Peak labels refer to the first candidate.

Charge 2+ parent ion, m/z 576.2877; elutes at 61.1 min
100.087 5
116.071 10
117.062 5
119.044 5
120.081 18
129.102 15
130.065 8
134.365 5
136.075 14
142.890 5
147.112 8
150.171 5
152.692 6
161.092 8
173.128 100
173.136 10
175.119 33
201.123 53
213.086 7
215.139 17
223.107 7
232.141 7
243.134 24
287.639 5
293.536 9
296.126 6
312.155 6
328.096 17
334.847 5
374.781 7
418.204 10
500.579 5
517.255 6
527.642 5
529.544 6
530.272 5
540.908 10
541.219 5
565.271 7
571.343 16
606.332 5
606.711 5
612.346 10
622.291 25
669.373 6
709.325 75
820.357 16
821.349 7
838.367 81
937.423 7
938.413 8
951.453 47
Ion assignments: 120.08 is immonium F; 173.13 is a2; 175.12 is y1; 201.12 is b2; 215.14 is internal-IE-CO; 243.13 is internal-IE; 418.20 is y4; 565.27 is y5; 622.29 is y6; 709.33 is y7; 820.36 is y8-H2O; 838.37 is y8; 951.45 is y9
Matches:
  SLIESGFGADR (99%)
Mods: none
Precursor error: -0.9 ppm
Matched intensity: 63%

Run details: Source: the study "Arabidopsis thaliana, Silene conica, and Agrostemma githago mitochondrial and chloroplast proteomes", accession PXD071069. Experimental condition: organism: Arabidopsis thaliana; strain: Col-0; material: purified chloroplasts from rosette leaves; time: about 9 weeks after sowing; medium: potting mix, short day (10 h light); extract: PreOmics iST lysis, S-trap tryptic digest. Protease used: trypsin. Fragmentation was carried out by HCD, with Q Exactive HF as the instrument.